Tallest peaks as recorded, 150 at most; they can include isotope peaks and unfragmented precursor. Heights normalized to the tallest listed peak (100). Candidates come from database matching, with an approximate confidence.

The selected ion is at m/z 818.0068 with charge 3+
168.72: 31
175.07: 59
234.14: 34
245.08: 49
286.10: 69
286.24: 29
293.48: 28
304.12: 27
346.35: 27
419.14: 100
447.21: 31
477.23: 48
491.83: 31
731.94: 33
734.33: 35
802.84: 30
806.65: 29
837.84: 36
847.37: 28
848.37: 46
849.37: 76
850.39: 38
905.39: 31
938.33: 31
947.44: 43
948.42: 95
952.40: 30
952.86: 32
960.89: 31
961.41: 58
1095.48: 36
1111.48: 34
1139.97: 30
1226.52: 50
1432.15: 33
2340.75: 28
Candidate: SSEDINDSSYQDNNDYKNESK (90%)
Mods: none
Molecular formula: C98H146N28O46
Precursor mass error: +1.6 ppm
Explained intensity: 37%
Bonds covered: 9 of 20
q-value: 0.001
Assignments:
175.07	b2
234.14	y2
286.10	b3-H2O
304.12	b3
419.14	b4
477.23	y4
802.84	y13^2
837.84	y14-NH3^2
952.40	y16-NH3^2
960.89	y16^2
1111.48	y9
1226.52	y10

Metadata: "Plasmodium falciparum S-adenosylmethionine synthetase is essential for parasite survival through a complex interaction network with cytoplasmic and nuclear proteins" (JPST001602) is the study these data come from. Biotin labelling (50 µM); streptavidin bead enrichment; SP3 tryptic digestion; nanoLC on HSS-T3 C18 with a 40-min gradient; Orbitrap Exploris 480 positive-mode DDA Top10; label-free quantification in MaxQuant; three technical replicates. The sample: organism: Plasmodium falciparum; strain: NF54; extract: streptavidin pull-down of biotinylated proteins; method: nanoLC-MS/MS Orbitrap Exploris 480 DDA positive mode. Digested with trypsin. Fragmentation by HCD.